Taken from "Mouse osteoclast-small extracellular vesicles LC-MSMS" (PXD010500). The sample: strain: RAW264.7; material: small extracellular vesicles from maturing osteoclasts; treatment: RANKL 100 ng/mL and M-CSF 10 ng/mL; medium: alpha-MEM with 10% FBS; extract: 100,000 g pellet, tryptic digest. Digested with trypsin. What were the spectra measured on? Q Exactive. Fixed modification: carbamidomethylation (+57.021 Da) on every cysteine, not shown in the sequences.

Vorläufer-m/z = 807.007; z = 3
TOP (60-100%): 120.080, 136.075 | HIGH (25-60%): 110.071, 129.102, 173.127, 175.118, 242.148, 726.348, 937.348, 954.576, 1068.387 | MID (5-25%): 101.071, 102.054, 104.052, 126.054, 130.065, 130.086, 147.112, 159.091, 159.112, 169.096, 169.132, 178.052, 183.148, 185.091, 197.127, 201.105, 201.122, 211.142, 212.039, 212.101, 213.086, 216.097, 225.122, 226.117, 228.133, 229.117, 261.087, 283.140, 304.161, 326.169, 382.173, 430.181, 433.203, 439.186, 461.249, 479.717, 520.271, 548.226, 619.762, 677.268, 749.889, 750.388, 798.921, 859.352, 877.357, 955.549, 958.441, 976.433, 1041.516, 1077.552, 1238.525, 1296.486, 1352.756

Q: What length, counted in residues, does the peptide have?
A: Its length is 20 residues.

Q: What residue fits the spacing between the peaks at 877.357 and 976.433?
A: It works out to 99.076, which fits valine (V) (residue mass 99.068).

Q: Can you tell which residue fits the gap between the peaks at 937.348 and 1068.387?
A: Observed difference: 131.039. Matching residue: methionine (M). Residue mass: 131.040.

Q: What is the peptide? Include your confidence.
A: CTDKGVESVFDIMEMEDEER (99%)

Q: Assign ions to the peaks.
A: 175.118 [y1], 304.161 [y2], 433.203 [y3], 548.226 [y4], 677.268 [y5], 937.348 [y7], 1068.387 [y8], 1296.486 [y10], 877.357 [b8], 439.186 [b8++], 976.433 [b9], 1238.525 [b11], 619.762 [b11++], 859.352 [b8-H2O], 430.181 [b8-H2O++], 479.717 [b9-H2O++], 102.054 [imm. E], 104.052 [imm. M], 120.080 [imm. F]